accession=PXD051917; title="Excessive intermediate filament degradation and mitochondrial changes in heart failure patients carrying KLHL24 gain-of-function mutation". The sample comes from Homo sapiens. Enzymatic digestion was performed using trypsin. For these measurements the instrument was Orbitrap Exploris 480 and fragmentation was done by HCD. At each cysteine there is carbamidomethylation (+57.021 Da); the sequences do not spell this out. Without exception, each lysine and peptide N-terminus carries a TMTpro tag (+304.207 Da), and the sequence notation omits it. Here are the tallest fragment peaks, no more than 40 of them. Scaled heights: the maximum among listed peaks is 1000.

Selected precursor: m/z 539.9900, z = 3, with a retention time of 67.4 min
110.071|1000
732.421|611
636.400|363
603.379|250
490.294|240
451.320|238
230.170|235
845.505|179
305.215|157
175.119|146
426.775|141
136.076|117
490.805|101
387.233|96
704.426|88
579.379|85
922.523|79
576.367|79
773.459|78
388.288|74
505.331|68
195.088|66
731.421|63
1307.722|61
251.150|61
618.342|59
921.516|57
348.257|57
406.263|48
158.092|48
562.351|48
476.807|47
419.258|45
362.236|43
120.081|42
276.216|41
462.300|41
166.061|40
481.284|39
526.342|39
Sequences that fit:
1. GGALELHGQK (0.99)
Modified residues: only the fixed ones | Calculated mass: 1616.9495 Da | Mass error: -0.8 ppm | Explained intensity: 69% | Bond coverage: 9 of 9 | Protein match: Cell migration-inducing and hyaluronan-binding protein (CEMIP, Q8WUJ3) | Observed mass: 1616.948 Da | Order not fixed by the main ion series: none
Peak identities:
* 110.071 = imm H
* 195.088 = internal-HG
* 251.150 = internal-LH
* 305.215 = intact tag
* 362.236 = b1
* 387.233 = y4^2
* 419.258 = b2
* 451.320 = y1
* 462.300 = a3
* 490.294 = b3
* 562.351 = y2-NH3
* 579.379 = y2
* 603.379 = b4
* 636.400 = y3
* 704.426 = a5
* 732.421 = b5
* 773.459 = y4
* 845.505 = b6